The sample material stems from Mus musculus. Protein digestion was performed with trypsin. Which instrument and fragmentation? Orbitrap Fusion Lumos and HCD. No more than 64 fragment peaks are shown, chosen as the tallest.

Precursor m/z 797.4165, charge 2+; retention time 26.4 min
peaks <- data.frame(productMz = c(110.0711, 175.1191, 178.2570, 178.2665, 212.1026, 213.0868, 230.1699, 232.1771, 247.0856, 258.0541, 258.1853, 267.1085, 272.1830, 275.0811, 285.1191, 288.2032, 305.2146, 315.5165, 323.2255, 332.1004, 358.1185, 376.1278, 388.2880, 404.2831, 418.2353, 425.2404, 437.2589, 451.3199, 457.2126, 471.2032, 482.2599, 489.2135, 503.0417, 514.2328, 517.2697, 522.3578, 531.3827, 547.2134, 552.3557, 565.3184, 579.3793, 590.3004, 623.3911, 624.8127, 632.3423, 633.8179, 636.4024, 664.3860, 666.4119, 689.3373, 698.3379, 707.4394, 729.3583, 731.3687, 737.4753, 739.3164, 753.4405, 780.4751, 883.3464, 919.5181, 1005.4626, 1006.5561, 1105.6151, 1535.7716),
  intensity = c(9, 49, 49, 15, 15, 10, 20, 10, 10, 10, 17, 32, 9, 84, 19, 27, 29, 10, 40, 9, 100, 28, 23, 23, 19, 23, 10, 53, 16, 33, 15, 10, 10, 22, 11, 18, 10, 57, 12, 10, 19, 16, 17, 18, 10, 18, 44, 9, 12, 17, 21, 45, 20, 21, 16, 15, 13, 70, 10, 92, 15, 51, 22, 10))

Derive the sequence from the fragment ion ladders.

Given a precursor m/z of 797.4165 and a charge of 2+, the neutral mass equals 1592.818 Da.

y series, reading in from the C-terminus, initial value water plus a proton (19.018):
y1 451.3199: +432.3021 = K(+304.21)
y2 522.3578: +71.0379 = A
y3 579.3793: +57.0215 = G
y4 636.4024: +57.0231 = G
y5 707.4394: +71.0370 = A
y7 919.5181: +212.0787 = tentatively D + P, order unknown
y8 1006.5561: +87.0380 = S
y9 1105.6151: +99.0590 = V
Last y ion to whole peptide (MH+): 488.21 = an unresolved gap

The b-ion series, read from the N-terminus, with a start of 1.007 (one proton):
b2 275.0811: +274.0738 = tentatively C(+57.02) + N, order unknown
b3 376.1278: +101.0467 = T
b4 489.2135: +113.0857 = L/I

So far the sequence reads {274.0738}TLVS{212.0787}AGGAK[TMTpro], with masses in place of the unread parts. Leu and Ile weigh the same, so both are written L.

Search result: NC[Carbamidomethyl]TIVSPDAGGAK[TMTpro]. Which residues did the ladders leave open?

274.0738 Da is NC[Carbamidomethyl], whose residues add up to 274.074.
212.0787 Da is PD, whose residues add up to 212.080.
Total: 1592.815 Da calculated, 1592.818 Da from the precursor.

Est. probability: 99%
Matched peaks: a_2 (247.09); b_2-NH3 (258.05); b_2 (275.08); intact tag (305.21); b_3-H2O (358.12); b_3 (376.13); y_1 (451.32); b_4-H2O (471.20); b_4 (489.21); y_2 (522.36); y_3 (579.38); y_4 (636.40); y_5 (707.44); y_7 (919.52); y_8 (1006.56); y_9 (1105.62)